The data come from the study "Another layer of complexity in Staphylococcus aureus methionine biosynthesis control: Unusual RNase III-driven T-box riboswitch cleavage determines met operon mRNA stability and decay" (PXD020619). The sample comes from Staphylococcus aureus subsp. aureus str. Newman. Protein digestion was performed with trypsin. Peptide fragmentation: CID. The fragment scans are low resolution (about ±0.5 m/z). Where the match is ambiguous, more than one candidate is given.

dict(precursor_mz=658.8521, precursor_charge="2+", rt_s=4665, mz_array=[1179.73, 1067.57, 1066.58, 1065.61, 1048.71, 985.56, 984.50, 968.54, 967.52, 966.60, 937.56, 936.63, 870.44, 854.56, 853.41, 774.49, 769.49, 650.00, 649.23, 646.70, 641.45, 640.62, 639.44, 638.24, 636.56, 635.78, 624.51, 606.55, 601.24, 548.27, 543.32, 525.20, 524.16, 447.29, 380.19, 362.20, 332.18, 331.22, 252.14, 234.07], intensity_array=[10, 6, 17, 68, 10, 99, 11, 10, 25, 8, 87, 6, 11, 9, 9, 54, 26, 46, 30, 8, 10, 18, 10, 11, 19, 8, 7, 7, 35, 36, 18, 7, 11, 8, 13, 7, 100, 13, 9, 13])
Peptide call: DK(+8)QYLITDFR(+10) 99%
PTMs: a heavy SILAC label on K2 and a heavy SILAC label on R10
Backbone bonds with an ion: 8 of 9
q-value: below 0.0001
Protein match: Proline dipeptidase (NWMN_1434, A0A0H3KCW8)
Protein positions: 45-54
Observed mass: 1315.690 Da
Labelled peaks: 332.18 is y(2) | 447.29 is y(3) | 548.27 is y(4) | 331.22 is y(5) 2+ | 774.49 is y(6) | 937.56 is y(7) | 1065.61 is y(8) | 601.24 is y(9) 2+ | 252.14 is b(2) | 380.19 is b(3) | 543.32 is b(4) | 769.49 is b(6) | 870.44 is b(7) | 985.56 is b(8) | 234.07 is b(2)-H2O | 362.20 is b(3)-H2O | 853.41 is b(7)-NH3 | 967.52 is b(8)-H2O | 650.00 is prec-H2O 2+ | 1066.58 is y(8) isotope